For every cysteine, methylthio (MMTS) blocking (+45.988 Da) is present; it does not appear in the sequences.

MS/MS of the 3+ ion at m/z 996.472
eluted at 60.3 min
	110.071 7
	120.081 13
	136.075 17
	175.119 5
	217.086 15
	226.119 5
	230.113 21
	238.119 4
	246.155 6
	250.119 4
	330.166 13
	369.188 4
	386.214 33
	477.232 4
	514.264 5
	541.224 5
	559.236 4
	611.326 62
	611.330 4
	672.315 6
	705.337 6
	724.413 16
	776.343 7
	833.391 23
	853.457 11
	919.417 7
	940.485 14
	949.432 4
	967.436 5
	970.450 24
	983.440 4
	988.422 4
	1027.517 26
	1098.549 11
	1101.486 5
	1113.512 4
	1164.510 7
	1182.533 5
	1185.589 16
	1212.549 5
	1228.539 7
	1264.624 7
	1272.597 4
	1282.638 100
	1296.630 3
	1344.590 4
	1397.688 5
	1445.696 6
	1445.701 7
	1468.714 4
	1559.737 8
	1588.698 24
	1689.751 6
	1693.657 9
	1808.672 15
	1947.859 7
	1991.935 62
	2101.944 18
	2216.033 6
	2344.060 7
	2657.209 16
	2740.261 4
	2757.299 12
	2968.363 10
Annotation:
- 120.081: immonium F
- 136.075: immonium Y
- 175.119: y1
- 226.119: internal PQ
- 330.166: b3
- 369.188: y4-NH3
- 386.214: y4
- 477.232: b4
- 559.236: internal PSASSE
- 611.326: y6
- 724.413: y7
- 853.457: y8
- 940.485: y9
- 949.432: b9-H2O
- 967.436: b9
- 1027.517: y10
- 1098.549: y11
- 1164.510: b12-H2O
- 1182.533: b12
- 1185.589: y12
- 1264.624: y13-H2O
- 1282.638: y13
- 1445.701: y14
- 1559.737: y15
Proposed sequence: SELFSSTNTGSAFVNYPSASSELPQPGGR (secure)
Chemical formula: C129H195N35O47
Matched intensity: 50%
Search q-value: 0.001
Order not fixed by the main ion series: S1-L3, S5-T9, G10-A12, F13-V14, P24-Q25, P26-G28

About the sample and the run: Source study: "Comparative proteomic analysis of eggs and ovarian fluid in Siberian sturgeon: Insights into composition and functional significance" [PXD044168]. In terms of species, the sample is from Acipenser baerii. Comparative proteomic study of eggs and ovarian fluid collected from the same five hormonally stimulated Siberian sturgeon females in the spawning season. The aim was to characterise the protein composition of both materials and identify differentially abundant proteins and their functions. Protein digestion was performed with trypsin. Instrument used: Orbitrap Exploris 480.